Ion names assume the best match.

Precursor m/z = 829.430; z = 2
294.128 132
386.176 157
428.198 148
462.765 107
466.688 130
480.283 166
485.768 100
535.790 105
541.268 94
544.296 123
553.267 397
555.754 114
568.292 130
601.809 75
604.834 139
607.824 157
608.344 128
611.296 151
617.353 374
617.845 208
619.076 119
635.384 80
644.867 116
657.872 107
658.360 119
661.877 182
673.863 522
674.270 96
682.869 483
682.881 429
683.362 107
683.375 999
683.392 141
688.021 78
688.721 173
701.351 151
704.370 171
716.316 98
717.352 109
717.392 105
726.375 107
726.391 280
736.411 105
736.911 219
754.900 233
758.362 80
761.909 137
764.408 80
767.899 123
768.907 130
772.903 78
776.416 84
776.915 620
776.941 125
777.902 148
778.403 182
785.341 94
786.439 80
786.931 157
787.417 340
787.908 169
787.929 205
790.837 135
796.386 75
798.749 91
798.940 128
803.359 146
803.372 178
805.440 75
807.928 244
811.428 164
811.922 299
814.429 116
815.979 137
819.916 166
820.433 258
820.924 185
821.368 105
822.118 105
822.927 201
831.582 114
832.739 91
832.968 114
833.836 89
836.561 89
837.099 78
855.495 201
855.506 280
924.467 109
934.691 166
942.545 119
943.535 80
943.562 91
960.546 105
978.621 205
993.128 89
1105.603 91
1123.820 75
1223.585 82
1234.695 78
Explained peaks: {"294.128": "y3 +STS", "553.267": "y5 +KM", "803.359": "y7 +SY", "855.506": "b7", "942.545": "b8 +S", "1105.603": "b9 +Y", "617.353": "b10^2 +K", "682.869": "b11^2 +M", "726.391": "b12^2 +S", "776.915": "b13^2 +T", "462.765": "b8-H2O^2", "544.296": "b9-H2O^2", "608.344": "b10-H2O^2", "673.863": "b11-H2O^2", "717.392": "b12-H2O^2", "767.899": "b13-H2O^2", "820.433": "precursor-H2O^2", "820.924": "precursor-NH3^2"}
Rank 1: (ac)-SIRVTQKSYKMSTS (confidence 0.60); or SIRVTQK(ac)SYKMSTS (confidence 0.35)
Protein match: Keratin, type II cytoskeletal 8 (Krt8, P11679) | Taxon: Mus musculus

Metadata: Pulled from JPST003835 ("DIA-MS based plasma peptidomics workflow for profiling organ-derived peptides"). The sample under study is from Mus musculus. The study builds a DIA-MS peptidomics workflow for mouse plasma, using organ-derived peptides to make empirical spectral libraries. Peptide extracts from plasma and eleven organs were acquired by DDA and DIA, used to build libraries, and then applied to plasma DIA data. Sample details: material: pancreas; extract: endogenous peptide extract. No protease digestion was performed before the peptides were measured. Spectrometer: timsTOF HT.